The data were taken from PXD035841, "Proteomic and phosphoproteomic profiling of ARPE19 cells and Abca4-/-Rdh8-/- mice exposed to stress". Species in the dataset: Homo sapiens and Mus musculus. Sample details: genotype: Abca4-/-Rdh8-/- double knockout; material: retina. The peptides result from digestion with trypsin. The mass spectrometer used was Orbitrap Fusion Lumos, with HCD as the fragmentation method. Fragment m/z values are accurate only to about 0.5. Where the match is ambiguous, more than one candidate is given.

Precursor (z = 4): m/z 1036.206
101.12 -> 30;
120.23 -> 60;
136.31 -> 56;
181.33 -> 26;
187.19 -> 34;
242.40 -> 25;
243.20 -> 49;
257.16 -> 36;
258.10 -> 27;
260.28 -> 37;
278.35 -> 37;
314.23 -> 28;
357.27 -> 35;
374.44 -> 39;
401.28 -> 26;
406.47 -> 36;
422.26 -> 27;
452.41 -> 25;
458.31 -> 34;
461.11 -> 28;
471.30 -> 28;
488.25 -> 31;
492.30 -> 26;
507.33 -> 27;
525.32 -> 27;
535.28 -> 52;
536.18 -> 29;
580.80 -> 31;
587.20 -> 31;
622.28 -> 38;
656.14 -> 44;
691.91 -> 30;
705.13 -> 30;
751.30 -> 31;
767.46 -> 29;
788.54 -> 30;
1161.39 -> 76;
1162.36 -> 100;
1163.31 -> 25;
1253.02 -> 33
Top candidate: YNQESYGSSGGYSQQANLGPTSDEFGQQPSGPTSFNNQI
Estimated confidence: 60%
Observed mass: 4140.795 Da
Matched peaks:
y_2: 260.28
y_3: 374.44
y_4: 488.25
y_11: 1161.39
b_2: 278.35
b_3: 406.47
b_4: 535.28
b_5: 622.28
y_2-H2O: 242.40
y_4-NH3: 471.30
b_6-H2O: 767.46
a_4: 507.33
immonium F: 120.23
immonium Y: 136.31